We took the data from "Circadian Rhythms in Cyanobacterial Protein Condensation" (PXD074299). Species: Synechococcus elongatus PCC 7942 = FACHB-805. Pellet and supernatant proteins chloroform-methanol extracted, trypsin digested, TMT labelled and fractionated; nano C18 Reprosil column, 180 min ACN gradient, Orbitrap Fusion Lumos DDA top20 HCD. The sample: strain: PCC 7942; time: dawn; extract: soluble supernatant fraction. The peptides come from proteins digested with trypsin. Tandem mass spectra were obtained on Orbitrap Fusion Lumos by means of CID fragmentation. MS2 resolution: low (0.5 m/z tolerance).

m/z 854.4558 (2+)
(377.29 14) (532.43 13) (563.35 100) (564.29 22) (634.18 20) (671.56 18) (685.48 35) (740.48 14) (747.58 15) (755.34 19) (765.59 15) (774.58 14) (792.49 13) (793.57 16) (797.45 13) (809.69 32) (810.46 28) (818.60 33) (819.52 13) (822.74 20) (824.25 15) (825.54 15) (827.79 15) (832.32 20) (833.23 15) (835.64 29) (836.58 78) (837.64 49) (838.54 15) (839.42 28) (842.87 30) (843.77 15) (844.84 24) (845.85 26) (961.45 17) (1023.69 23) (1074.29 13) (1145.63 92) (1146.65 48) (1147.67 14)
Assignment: [+229.1629]-FAN[+0.9840]AIFEPLWNR (50%)
Neutral mass: 1706.897 Da
Peak identities:
  563.35 b3
  1145.63 y9
  1146.65 y9 isotope
  685.48 y5
  1023.69 b7
  564.29 b3 isotope
  634.18 b4
  961.45 y7
  747.58 b5
  377.29 b1
  797.45 y6-NH3